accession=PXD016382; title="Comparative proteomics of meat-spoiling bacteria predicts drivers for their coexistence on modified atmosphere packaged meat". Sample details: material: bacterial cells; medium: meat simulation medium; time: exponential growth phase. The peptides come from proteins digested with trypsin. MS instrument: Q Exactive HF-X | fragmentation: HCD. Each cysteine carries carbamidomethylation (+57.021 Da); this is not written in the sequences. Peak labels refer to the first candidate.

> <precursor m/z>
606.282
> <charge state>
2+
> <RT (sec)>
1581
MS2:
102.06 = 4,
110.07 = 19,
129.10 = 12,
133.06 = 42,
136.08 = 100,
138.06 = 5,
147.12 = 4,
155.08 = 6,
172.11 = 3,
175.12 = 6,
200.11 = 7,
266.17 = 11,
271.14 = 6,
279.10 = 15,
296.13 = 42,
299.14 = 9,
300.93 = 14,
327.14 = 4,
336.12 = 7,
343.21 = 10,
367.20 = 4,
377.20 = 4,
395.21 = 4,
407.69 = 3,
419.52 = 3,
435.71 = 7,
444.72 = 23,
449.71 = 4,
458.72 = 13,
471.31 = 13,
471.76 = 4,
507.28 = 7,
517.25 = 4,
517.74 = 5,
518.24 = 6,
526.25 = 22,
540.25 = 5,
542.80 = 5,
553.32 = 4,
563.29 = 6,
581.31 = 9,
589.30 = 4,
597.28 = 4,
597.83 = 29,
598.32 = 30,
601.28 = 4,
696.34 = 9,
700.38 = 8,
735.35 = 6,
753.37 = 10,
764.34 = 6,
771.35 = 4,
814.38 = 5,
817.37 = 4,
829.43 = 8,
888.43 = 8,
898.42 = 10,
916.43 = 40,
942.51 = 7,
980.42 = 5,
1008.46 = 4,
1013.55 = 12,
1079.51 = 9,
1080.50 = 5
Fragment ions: y1+ = 133.06, y2+ = 296.13, b2+ = 266.17, b3+ = 395.21, b5+ = 581.31, b6+ = 696.34, b7+ = 753.37, b8+ = 916.43, b8++ = 458.72, b9+ = 1079.51, b9++ = 540.25, y2-NH3+ = 279.10, b3-H2O+ = 377.20, b7-H2O+ = 735.35, b8-H2O+ = 898.42, b8-H2O++ = 449.71, a5+ = 553.32, a8+ = 888.43, precursor-H2O++ = 597.28, int(YY-CO) = 299.14, int(YY) = 327.14, int(N(deam)GY) = 336.12, imm E = 102.06, imm H = 110.07, imm Y = 136.08
Plausible peptides:
- HKESVN(deam)GYYN (99%)
Mods: deamidation on N6; Molecular formula: C53H74N14O19; Intensity explained: 55%; Bond coverage: 7 of 9; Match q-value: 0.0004; Protein match: DUF2089 domain-containing protein (CNY62_01400, A0A1D2KSX0)